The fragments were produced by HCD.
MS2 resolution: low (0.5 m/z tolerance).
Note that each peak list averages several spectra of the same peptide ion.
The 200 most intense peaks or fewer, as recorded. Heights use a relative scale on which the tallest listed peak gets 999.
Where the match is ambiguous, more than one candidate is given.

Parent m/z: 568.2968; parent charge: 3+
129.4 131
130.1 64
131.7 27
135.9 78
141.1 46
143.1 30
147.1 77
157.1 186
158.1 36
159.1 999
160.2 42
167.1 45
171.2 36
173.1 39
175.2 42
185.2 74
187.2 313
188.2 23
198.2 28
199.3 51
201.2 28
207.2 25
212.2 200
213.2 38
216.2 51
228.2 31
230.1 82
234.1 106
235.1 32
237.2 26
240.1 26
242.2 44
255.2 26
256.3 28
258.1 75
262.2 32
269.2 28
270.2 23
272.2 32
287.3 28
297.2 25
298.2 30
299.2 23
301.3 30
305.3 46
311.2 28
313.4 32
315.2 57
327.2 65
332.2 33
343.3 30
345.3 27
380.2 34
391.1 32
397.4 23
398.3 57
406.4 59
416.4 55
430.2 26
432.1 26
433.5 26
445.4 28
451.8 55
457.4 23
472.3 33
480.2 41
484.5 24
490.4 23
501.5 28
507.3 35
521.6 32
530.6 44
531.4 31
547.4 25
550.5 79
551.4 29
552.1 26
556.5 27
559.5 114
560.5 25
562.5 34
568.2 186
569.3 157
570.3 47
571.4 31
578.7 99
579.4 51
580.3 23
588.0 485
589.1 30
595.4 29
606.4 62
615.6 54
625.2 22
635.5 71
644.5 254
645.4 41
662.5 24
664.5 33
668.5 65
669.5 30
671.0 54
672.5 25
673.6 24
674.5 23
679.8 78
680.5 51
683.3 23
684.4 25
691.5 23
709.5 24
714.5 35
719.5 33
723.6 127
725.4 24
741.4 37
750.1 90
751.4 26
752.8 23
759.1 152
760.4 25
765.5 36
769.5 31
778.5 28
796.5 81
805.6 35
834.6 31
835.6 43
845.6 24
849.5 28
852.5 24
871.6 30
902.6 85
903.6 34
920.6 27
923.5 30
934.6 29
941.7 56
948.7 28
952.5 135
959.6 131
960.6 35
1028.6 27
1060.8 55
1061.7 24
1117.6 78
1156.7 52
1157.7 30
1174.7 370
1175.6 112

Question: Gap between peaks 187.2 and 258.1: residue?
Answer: The residue mass of alanine (A) is 71.0, which matches the gap of 70.9.

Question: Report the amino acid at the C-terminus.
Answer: Lysine, written K.

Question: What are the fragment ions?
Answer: y(1) +K at 147.1, y(2) +S at 234.1, y(3) +A at 305.3, y(4) +T at 406.4, y(6) +VY at 668.5, y(8) +PH at 902.6, y(9) +G at 959.6, y(11) +GT at 1117.6, y(11)(2+) at 559.5, y(12) +G at 1174.7, y(12)(2+) at 588.0, y(13)(2+) +I at 644.5, y(15)(2+) +SA at 723.6, y(16)(2+) +A at 759.1, b(2) +SV at 187.2, b(3) +A at 258.1, b(4) +S at 345.3, y(16)-H2O(2+) at 750.1, a(2) at 159.1, a(3) at 230.1, y(6) M+1 at 669.5, y(8) M+1 at 903.6, y(9) M+1 at 960.6, y(12) M+1 at 1175.6

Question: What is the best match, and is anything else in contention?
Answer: SVASAIGGTGPHVYTASK
Conf.: very high